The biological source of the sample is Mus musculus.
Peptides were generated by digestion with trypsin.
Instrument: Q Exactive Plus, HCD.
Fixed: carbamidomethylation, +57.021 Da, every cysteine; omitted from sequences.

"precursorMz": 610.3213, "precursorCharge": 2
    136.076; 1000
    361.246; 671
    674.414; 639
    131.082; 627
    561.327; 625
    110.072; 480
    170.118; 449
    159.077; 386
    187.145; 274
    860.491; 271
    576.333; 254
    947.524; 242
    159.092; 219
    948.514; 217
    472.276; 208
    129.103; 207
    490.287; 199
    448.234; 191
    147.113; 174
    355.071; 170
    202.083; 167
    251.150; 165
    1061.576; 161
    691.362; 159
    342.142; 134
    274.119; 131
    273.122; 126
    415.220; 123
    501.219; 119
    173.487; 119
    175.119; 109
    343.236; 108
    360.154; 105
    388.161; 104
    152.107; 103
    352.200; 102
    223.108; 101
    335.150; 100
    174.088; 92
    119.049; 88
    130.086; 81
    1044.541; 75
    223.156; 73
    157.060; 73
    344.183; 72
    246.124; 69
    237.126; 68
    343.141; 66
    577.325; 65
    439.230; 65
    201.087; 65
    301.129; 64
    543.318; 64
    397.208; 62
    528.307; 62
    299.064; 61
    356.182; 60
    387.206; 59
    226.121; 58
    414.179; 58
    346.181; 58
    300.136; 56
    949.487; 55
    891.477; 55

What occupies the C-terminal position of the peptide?
The residue is lysine (K).

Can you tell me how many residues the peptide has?
A total of 10 residues.

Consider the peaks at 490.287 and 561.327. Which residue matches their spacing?
Taking the difference yields 71.040, in agreement with alanine (A), residue mass 71.037.

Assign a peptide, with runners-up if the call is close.
SANSWLAEK(+86.04)K (90%)

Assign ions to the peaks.
* 361.25 = y2
* 674.41 = y5
* 131.08 = a2
* 561.33 = y4
* 159.08 = b2
* 860.49 = y6
* 947.52 = y7
* 159.09 = imm W
* 472.28 = y3-H2O
* 129.10 = y1-H2O
* 490.29 = y3
* 147.11 = y1
* 202.08 = internal-NS
* 1061.58 = y8
* 342.14 = b4-H2O
* 274.12 = internal-SW
* 273.12 = b3
* 415.22 = internal-AEK(+86.04)
* 343.24 = y2-H2O
* 360.15 = b4
* 388.16 = internal-NSW
* 174.09 = internal-NS-CO
* 130.09 = y1-NH3
* 1044.54 = y8-NH3
* 344.18 = internal-EK(+86.04)
* 246.12 = internal-SW-CO
* 201.09 = internal-AE
* 543.32 = y4-H2O
* 397.21 = internal-AEK(+86.04)-H2O
* 528.31 = internal-LAEK(+86.04)
* 387.21 = internal-SWL